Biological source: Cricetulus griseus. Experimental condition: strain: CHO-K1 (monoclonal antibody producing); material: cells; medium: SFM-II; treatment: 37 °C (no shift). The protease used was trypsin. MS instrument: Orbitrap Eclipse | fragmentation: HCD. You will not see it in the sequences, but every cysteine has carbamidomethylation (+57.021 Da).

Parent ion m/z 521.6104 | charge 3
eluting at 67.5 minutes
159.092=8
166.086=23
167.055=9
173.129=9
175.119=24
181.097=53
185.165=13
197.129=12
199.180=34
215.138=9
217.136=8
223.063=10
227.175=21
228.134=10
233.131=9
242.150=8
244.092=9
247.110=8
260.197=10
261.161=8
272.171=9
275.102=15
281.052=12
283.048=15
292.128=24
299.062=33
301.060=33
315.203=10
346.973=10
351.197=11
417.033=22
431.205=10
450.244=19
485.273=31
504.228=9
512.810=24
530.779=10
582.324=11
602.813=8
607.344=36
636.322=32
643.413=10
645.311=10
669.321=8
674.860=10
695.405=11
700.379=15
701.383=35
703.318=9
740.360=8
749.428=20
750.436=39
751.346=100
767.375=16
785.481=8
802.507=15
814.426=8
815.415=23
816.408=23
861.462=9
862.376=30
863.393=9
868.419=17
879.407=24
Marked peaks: y2 +LK = 260.197; y5 +PYS = 607.344; y6 +C = 767.375; y7 +T = 868.419; b4 = 485.273; b5 +P = 582.324; b6 +L = 695.405; y9-18^2+ = 530.779
Assignment: KNELPLTCPYSLK [0.90]
Theoretical neutral mass: 1561.8174 Da
Error: -5.1 ppm
Intensity explained: 13%